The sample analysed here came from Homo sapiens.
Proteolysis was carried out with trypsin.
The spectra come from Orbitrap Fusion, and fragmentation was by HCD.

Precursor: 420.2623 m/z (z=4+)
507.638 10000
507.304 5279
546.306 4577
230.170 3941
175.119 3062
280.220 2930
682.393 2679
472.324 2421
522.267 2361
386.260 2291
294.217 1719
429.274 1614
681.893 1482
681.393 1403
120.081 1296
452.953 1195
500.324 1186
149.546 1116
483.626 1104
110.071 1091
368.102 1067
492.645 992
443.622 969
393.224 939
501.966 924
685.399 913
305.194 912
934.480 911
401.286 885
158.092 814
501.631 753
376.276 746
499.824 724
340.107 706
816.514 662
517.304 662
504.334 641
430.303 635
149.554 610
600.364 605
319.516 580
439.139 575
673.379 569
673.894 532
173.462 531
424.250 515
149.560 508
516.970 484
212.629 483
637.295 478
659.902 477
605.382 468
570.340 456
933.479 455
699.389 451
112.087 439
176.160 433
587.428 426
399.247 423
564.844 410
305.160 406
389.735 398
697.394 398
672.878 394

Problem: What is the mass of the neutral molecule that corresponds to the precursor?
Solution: In daltons, 1677.020, from (m/z − 1.00728) × 4.

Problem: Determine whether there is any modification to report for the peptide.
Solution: Yes. To be listed: a TMT 6/10/11-plex tag on the N-terminus, a TMT 6/10/11-plex tag on K1 and a TMT 6/10/11-plex tag on K3.

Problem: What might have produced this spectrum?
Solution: [TMT6plex]-K[TMT6plex]PK[TMT6plex]DEAFR
Probability correct: 0.99

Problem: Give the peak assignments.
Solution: Imm-R-NH3 = 112.087, Imm-F = 120.081, y1-NH3 = 158.092, y1 = 175.119, cleaved tag = 230.170, b1++ = 294.217, y2-NH3 = 305.160, b4+++ = 386.260, y3 = 393.224, b5+++ = 429.274, b6+++ = 452.953, y4 = 522.267, y7++ = 546.306, b1 = 587.428, y5 = 637.295, int PK[TMT6plex]DE = 699.389

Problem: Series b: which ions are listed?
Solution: b1, b4, b5 and b6.